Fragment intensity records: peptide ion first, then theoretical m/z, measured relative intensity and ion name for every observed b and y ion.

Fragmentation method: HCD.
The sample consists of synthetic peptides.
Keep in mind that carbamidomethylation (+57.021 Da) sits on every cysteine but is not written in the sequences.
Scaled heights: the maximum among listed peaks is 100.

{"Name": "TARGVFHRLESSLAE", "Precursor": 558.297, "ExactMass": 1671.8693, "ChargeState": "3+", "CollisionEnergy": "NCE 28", "productMz": [148.060,219.098,463.259,584.323,627.839,671.355,727.897,763.415], "relInt": [41,28,1,3,2,42,100,84], "assignment": ["y1+","y2+","b8++","b10++","b11++","b12++","b13++","b14++"]}

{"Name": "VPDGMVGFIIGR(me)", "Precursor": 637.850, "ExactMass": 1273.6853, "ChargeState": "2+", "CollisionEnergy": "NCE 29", "productMz": [189.135,197.128,246.156,312.155,359.240,369.177,472.324,500.217,588.316,599.286,619.393,656.307,676.414,775.482,803.376,906.523,916.460,963.544,1078.571,1175.624], "relInt": [1,6,5,4,6,3,8,17,100,8,7,1,52,36,1,6,2,17,31,9], "assignment": ["y1+","b2+","y2+","b3+","y3+","b4+","y4+","b5+","y11++","b6+","y5+","b7+","y6+","y7+","b8+","y8+","b9+","y9+","y10+","y11+"]}

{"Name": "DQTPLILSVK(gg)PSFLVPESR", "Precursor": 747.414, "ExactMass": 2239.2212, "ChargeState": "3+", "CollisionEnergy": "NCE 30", "productMz": [175.119,244.093,244.627,262.151,345.140,391.194,488.246,516.280,555.277,587.315,637.349,668.361,686.883,700.399,730.399,781.445,786.941,843.483,847.467,900.025,934.499,948.551,999.075,1031.552,1033.562,1273.690,1372.758,1459.790,1572.874], "relInt": [2,66,2,10,26,1,67,15,4,19,18,5,2,18,5,3,6,5,11,2,8,28,10,100,11,12,4,10,3], "assignment": ["y1+","b2+","y4++","y2+","b3+","y3+","y4+","y9++","b5+","y5+","y10++","b6+","y11++","y6+","y12++","b7+","y13++","y14++","y7+","y15++","y8+","y16++","y17++","y9+","b18++","y10+","y11+","y12+","y13+"]}

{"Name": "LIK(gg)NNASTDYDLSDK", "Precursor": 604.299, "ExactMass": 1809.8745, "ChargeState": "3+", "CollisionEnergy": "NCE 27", "productMz": [147.113,227.175,262.140,349.172,349.203,384.722,428.238,462.256,469.313,478.714,577.283,697.399,740.346,768.436,792.860,849.402,855.373,956.421,1043.453,1114.490], "relInt": [20,32,10,20,10,16,7,29,11,11,35,19,67,28,46,14,85,100,99,6], "assignment": ["y1+","b2+","y2+","y3+","b5++","b6++","b7++","y4+","b3+","y8++","y5+","b5+","y6+","b6+","y13++","y14++","y7+","y8+","y9+","y10+"]}

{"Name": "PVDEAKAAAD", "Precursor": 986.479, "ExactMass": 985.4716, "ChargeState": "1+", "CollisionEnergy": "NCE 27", "productMz": [312.155,441.198,475.251,512.235,546.288,640.330,675.331,711.367,782.404,790.358,853.441], "relInt": [16,27,29,48,14,60,13,93,100,9,80], "assignment": ["b3+","b4+","y5+","b5+","y6+","b6+","y7+","b7+","b8+","y8+","b9+"]}

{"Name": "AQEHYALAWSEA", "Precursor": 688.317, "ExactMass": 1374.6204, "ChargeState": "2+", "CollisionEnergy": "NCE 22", "productMz": [200.103,219.098,306.130,442.717,466.204,492.209,535.756,563.246,579.272,629.268,643.794,676.330,700.305,813.389,884.426,1070.505,1157.537,1176.532], "relInt": [4,26,75,7,2,33,49,11,28,5,21,5,14,37,100,82,30,2], "assignment": ["b2+","y2+","y3+","b8++","b4+","y4+","b9++","y5+","b10++","b5+","b11++","y6+","b6+","b7+","b8+","b9+","b10+","y10+"]}

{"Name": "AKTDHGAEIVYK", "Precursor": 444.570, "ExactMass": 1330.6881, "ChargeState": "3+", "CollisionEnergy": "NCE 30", "productMz": [147.113,200.139,277.140,305.651,310.176,341.169,405.691,409.245,416.214,458.748,462.233,511.767,516.261,522.329,553.273,566.785,593.299,651.371,722.408,779.430,810.374,916.489,923.458,1022.527], "relInt": [100,6,23,17,88,7,49,26,26,42,44,11,13,14,6,41,30,19,19,56,31,6,28,11], "assignment": ["y1+","b2+","b5++","b6++","y2+","b7++","b8++","y3+","b4+","y8++","b9++","b10++","y9++","y4+","b5+","y10++","b11++","y5+","y6+","y7+","b8+","y8+","b9+","b10+"]}